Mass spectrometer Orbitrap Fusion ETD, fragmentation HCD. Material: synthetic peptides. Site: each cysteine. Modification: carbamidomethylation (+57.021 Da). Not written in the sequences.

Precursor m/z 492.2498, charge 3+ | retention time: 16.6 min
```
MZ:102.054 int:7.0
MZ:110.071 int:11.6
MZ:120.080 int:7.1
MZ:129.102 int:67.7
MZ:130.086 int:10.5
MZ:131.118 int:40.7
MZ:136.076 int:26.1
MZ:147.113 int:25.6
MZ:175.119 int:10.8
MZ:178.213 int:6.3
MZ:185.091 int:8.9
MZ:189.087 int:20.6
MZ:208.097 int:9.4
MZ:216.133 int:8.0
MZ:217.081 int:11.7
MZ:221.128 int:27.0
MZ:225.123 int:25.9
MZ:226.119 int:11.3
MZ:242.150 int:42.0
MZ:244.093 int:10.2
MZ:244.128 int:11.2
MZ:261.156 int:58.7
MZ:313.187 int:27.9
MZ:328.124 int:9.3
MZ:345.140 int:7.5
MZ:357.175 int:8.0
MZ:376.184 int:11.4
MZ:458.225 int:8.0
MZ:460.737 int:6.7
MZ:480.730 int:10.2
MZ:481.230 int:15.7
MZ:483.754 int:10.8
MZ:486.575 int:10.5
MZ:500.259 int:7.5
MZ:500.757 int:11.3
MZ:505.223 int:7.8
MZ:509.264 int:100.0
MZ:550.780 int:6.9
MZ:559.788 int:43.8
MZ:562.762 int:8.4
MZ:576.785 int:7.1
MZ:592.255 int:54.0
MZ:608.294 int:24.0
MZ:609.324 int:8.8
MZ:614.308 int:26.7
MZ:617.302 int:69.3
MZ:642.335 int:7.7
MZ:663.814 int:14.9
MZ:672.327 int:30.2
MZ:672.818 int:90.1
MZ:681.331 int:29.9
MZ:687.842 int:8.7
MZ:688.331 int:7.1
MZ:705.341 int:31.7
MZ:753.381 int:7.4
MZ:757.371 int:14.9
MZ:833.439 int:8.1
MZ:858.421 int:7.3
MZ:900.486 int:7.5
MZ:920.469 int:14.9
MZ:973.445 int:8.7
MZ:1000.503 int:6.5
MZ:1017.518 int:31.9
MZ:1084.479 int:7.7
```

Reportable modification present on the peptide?
No modification to report.

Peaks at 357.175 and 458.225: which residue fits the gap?
That is a gap of 101.050, so it matches threonine (T) (residue mass 101.048).

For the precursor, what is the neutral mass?
1473.728 Da, calculated as (m/z − 1.00728) × 3.

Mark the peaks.
147.113 -> y1+ | 261.156 -> y2+ | 376.184 -> y3+ | 505.223 -> y4+ | 592.255 -> y5+ | 705.341 -> y6+ | 833.439 -> y7+ | 920.469 -> y8+ | 460.737 -> y8++ | 1017.518 -> y9+ | 509.264 -> y9++ | 559.788 -> y10++ | 617.302 -> y11++ | 681.331 -> y12++ | 242.150 -> b2+ | 357.175 -> b3+ | 458.225 -> b4+ | 129.102 -> y1-H2O+ | 130.086 -> y1-NH3+ | 244.128 -> y2-NH3+ | 1000.503 -> y9-NH3+ | 500.259 -> y9-H2O++ | 550.780 -> y10-H2O++ | 608.294 -> y11-H2O++ | 672.327 -> y12-H2O++ | 672.818 -> y12-NH3++ | 225.123 -> b2-NH3+ | 753.381 -> b7-NH3+ | 486.575 -> prec-NH3+++ | 185.091 -> int PS | 189.087 -> int DT-CO | 216.133 -> int SK | 217.081 -> int DT | 244.093 -> int QD | 313.187 -> int PSK | 345.140 -> int QDT | 102.054 -> E immonium

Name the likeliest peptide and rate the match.
LQDTPSKISEDNK
ID confidence: secure, 99%
Lower-ranked matches: none close

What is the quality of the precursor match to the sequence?
The expected m/z is 492.2510, making the error -2.4 ppm.

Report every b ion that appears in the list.
b2, b3 and b4.

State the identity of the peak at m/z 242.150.
m/z 242.150: b2+, the first 2 residues (LQ), charge 1+.

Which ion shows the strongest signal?
The signal at m/z 509.264 corresponds to y9++, namely the last 9 residues (PSKISEDNK), charge 2+.